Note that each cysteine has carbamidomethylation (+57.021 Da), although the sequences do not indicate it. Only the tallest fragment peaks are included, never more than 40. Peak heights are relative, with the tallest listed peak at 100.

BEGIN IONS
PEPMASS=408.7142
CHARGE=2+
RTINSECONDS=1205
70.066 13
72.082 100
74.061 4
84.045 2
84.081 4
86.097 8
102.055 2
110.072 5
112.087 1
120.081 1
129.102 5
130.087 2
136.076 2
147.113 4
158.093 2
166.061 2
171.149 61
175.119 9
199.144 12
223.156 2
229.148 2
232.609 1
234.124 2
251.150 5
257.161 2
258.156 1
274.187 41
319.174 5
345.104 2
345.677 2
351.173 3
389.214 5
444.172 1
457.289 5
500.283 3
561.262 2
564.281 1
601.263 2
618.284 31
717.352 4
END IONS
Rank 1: VVGGDDVR
P(correct): 99%
Other contenders: none close
Chemical formula: C33H57N11O13
Monoisotopic mass: 815.4137 Da
Intensity explained: 75%
Observed mass: 815.414 Da
Order not shown by the fragments: G4-D5
Peaks accounted for: y1 (175.119), y2 (274.187), y3 (389.214), y5 (561.262), y6 (618.284), y7 (717.352), b2 (199.144), y1-NH3 (158.093), y2-NH3 (257.161), y6-NH3 (601.263), a2 (171.149), int(GGDD) (345.104), immonium V (72.082), immonium R-NH3 (112.087)

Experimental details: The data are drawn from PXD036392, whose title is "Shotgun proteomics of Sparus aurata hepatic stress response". Derived from Sparus aurata. Recorded for this sample: material: liver; trial: overcrowding; time: 54 days. Digestion of the proteins employed trypsin. Instrument: Q Exactive.